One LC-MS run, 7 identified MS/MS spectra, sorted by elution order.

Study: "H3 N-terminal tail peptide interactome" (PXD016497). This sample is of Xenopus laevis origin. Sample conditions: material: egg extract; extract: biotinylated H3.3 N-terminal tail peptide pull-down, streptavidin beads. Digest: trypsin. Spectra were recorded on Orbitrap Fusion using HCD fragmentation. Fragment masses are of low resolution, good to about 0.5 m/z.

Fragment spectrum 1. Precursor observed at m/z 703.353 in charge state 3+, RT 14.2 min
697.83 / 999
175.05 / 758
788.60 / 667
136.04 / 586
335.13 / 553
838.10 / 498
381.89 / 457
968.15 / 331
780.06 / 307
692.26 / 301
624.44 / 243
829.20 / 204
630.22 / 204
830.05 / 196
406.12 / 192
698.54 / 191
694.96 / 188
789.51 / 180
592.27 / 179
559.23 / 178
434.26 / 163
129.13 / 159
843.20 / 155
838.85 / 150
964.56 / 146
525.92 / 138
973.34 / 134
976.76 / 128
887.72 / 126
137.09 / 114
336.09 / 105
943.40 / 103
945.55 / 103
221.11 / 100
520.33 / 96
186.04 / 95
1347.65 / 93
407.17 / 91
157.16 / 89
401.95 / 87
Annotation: 175.05 -> y1 +R; 381.89 -> y6^2+; 788.60 -> y12^2+; 838.10 -> y13^2+ +V; 559.23 -> y13^3+; 887.72 -> y14^2+ +V; 592.27 -> y14^3+; 630.22 -> y15^3+ +N; 973.34 -> y16^2+ +G; 221.11 -> b2 +YG; 335.13 -> b3 +N; 434.26 -> b4 +V; 157.16 -> y1-H2O; 406.12 -> a4; 136.04 -> imm Y
ID: YGNVVHLYERDCSIQRR, confident
PTMs: none | Protein: Pyruvate carboxylase (LOC108715122, A0A1L8GCZ4) | Neutral mass: 2107.037 Da

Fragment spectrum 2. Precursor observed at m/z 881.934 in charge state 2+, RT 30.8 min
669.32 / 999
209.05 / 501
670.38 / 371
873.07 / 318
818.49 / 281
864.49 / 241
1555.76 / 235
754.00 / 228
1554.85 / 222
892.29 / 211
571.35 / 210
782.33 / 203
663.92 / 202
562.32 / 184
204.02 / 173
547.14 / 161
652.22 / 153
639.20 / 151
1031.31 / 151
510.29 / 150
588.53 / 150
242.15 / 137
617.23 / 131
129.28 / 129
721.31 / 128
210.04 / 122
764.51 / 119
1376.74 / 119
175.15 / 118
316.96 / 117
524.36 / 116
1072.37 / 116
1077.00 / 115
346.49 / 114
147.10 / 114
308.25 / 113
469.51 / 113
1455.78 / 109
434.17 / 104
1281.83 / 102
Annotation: 147.10 -> y1 +K; 204.02 -> y2 +G; 316.96 -> y3 +L; 562.32 -> y6 +GTS; 1281.83 -> y12; 1455.78 -> y14 +SS; 1554.85 -> y15 +V; 209.05 -> b2 +HA; 308.25 -> b3 +V; 524.36 -> y10-H2O^2+; 873.07 -> precursor-H2O^2+; 1555.76 -> y15 iso1
ID: HAVSSDTEVFQGTSLGK, probable
PTMs: none | Protein: LOC100037132 protein (ecpas.L, A2RV60) | Neutral mass: 1761.853 Da

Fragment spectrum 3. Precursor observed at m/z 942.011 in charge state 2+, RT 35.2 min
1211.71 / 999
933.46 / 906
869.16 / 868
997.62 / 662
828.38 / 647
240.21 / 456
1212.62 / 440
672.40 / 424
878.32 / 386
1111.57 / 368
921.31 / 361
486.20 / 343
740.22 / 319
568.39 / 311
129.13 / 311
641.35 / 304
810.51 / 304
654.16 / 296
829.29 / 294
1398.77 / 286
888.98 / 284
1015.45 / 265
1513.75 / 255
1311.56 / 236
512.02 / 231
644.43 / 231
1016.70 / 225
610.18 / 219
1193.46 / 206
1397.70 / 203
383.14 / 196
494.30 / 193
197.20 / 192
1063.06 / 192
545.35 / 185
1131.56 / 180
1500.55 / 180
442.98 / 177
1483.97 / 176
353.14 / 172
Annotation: 383.14 -> y3 +HVK; 512.02 -> y4 +E; 997.62 -> y8; 1211.71 -> y10 +TL; 1397.70 -> y12 +SV; 878.32 -> y15^2+ +ELD; 486.20 -> b4; 672.40 -> b6 +SV; 1015.45 -> b9 +TLE; 129.13 -> y1-H2O; 494.30 -> y4-H2O; 240.21 -> b2-H2O; 353.14 -> b3-H2O; 654.16 -> b6-H2O; 1483.97 -> b13-NH3; 545.35 -> a5; 644.43 -> a6; 869.16 -> b15^2+ or y15-H2O^2+; 933.46 -> precursor-H2O^2+; 1212.62 -> y10 iso1
ID: KELDSVTLEDIKEHVK, confident
PTMs: none | Neutral mass: 1882.007 Da

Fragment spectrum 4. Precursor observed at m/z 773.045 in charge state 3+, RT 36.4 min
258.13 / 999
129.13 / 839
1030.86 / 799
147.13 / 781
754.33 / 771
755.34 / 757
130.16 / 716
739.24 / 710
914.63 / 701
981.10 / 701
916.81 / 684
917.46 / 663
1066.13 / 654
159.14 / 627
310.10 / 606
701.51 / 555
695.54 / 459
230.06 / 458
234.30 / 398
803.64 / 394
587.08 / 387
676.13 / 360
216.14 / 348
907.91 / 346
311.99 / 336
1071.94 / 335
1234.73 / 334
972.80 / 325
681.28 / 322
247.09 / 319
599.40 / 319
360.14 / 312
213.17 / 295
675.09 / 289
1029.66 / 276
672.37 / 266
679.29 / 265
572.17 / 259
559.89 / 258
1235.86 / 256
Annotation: 147.13 -> y1 +K; 234.30 -> y2 +S; 679.29 -> y6; 681.28 -> y14^2+; 739.24 -> y15^2+ +D; 803.64 -> y16^2+ +E; 916.81 -> y18^2+ +NL; 981.10 -> y19^2+ +Q; 1030.86 -> y20^2+ +V; 1066.13 -> y21^2+ +A; 258.13 -> b2 +WA; 599.40 -> b5 +VQN; 129.13 -> y1-H2O; 672.37 -> y14-H2O^2+; 230.06 -> a2; 159.14 -> imm W
ID: WAVQNLEDGARGNGAVSQTESK, confident
PTMs: none | Neutral mass: 2316.113 Da

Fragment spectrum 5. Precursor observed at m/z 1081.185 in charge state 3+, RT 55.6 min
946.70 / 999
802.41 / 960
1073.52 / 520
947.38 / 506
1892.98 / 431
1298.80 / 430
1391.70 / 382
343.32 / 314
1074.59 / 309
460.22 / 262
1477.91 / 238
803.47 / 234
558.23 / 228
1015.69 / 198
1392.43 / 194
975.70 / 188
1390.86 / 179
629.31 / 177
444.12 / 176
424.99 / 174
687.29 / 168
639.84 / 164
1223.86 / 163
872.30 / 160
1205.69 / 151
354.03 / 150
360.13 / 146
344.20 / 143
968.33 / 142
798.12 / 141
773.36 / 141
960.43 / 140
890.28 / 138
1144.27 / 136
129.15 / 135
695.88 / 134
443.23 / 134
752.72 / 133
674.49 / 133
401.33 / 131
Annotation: 343.32 -> y3 +PVK; 558.23 -> y5 +SK; 802.41 -> y7 +PF; 1073.52 -> y10 +GTI; 1390.86 -> y13 +STE; 695.88 -> y13^2+; 1477.91 -> y14 +S; 946.70 -> y18^2+; 360.13 -> b4; 129.15 -> y1-H2O; 443.23 -> b5-H2O; 444.12 -> b5-NH3; 629.31 -> b6-H2O; 687.29 -> b7-NH3 or y6-H2O; 803.47 -> y7 iso1; 1074.59 -> y10 iso1
ID: ASNSTWGESTETVPSTESSTEGTIPFSKPVK, probable
PTMs: none | Neutral mass: 3240.533 Da

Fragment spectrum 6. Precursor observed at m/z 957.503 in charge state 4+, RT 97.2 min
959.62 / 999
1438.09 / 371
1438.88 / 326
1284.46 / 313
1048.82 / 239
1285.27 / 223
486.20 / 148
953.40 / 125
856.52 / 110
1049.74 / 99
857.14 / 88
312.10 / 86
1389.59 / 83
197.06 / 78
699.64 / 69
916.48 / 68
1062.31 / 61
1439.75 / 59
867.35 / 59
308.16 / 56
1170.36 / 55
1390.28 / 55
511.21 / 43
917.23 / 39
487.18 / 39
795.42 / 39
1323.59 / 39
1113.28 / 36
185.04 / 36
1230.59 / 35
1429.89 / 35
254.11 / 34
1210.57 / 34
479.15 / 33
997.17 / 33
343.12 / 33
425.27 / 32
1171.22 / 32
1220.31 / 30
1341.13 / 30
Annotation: 1048.82 -> y19^2+; 699.64 -> y19^3+; 1113.28 -> y20^2+ +E; 1170.36 -> y21^2+ +N; 1284.46 -> y23^2+ +PM; 856.52 -> y23^3+; 1389.59 -> y25^2+ +PI; 1438.09 -> y26^2+ +P; 343.12 -> b4; 511.21 -> b6-H2O
ID: ASPSSVDPVIPPIPMNEPPPGFRDILLREGPEGFAK, probable
PTMs: none | Protein: Pyruvate carboxylase (pc.L, A0A974D4L2) | Neutral mass: 3825.983 Da

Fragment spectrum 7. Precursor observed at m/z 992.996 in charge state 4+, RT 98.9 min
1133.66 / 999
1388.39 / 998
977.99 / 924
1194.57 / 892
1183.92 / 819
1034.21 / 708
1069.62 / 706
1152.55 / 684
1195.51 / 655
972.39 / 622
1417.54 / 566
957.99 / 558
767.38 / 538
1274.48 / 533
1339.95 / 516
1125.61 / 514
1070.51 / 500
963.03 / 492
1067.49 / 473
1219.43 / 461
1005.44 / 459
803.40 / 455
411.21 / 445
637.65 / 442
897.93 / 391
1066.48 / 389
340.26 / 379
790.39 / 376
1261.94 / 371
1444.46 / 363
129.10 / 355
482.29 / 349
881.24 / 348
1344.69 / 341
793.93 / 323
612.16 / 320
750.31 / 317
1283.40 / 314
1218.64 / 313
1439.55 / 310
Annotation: 767.38 -> y6; 1417.54 -> y11; 1034.21 -> y17^2+; 1069.62 -> y18^2+ +A; 1133.66 -> y19^2+ +Q; 1218.64 -> y21^2+ +AV; 1283.40 -> y22^2+ +E; 1339.95 -> y23^2+ +I; 1388.39 -> y24^2+ +P; 790.39 -> b8; 1066.48 -> b10 +FE; 1194.57 -> b11 +Q; 129.10 -> y1-H2O; 1195.51 -> b11 iso1
ID: SRGMGTVTFEQPIEAVQAISMFNGQFLFDRPMHVK, probable
PTMs: none | Neutral mass: 3967.955 Da